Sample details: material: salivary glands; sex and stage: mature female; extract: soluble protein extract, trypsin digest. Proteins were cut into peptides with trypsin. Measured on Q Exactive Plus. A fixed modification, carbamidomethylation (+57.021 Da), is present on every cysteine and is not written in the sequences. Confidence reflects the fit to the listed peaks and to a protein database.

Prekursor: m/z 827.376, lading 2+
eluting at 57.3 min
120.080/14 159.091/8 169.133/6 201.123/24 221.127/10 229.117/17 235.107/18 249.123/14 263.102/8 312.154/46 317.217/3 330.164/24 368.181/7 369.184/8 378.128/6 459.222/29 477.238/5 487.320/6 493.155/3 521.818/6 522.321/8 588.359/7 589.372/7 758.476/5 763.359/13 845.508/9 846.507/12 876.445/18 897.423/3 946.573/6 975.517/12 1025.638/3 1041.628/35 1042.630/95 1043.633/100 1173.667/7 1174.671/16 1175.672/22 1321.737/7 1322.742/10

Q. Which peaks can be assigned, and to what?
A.
- 763.359: y6+
- 876.445: y7+ +L
- 975.517: y8+ +V
- 263.102: b2+ +DF
- 378.128: b3+ +D
- 493.155: b4+ +D
- 235.107: a2+
- 120.080: immonium F
- 159.091: immonium W

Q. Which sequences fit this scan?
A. DFDDWVLWDDSIK
Reliability: confident

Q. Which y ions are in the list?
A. y6, y7 and y8.